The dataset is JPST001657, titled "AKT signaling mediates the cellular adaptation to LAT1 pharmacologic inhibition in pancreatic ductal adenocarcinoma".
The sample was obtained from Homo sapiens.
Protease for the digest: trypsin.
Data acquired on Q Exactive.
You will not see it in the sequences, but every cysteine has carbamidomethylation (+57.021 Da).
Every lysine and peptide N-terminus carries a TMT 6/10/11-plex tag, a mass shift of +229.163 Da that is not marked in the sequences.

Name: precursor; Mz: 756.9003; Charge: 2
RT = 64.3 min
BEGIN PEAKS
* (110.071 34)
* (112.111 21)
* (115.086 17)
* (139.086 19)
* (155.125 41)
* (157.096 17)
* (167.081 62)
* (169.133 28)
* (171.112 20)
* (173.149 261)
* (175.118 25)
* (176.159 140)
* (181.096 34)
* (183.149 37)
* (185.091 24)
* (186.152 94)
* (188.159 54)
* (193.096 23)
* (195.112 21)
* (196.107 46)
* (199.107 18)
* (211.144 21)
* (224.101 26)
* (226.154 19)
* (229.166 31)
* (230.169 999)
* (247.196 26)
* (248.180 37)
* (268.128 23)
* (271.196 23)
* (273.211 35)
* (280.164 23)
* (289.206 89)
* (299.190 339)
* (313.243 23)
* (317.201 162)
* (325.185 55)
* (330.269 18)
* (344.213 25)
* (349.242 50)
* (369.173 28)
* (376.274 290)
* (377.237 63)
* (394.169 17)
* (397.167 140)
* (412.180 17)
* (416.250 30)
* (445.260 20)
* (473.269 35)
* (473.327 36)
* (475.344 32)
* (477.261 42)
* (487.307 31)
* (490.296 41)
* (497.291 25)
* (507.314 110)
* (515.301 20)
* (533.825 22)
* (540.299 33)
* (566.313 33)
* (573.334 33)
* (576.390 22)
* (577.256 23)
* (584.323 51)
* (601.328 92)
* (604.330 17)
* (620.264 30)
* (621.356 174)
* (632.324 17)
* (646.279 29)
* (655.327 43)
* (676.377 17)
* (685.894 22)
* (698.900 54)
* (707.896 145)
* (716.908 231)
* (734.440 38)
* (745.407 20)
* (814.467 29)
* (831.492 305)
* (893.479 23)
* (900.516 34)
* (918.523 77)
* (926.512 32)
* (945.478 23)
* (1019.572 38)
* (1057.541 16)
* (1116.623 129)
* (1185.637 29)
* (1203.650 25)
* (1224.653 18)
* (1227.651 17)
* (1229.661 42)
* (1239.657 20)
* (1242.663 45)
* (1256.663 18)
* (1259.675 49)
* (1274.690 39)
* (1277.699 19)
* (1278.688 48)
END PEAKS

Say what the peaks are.
ion	m/z
y1	376.27
y2	507.31
y3	621.36
y4	734.44
y5	831.49
y5(2+)	416.25
y6	918.52
y7	1019.57
y8	1116.62
b1	397.17
y3-NH3	604.33
y5-NH3	814.47
y6-H2O	900.52
b3-H3PO4	497.29
b3-H2O	577.26
b4-H3PO4	584.32
a1	369.17
int PLN	325.19
whole tag	230.17

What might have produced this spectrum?
S(+79.97)PTSPLNMK
Probability: 99%
Could also be: none close

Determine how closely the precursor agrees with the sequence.
Error +2.4 ppm vs. calculated m/z 756.8985.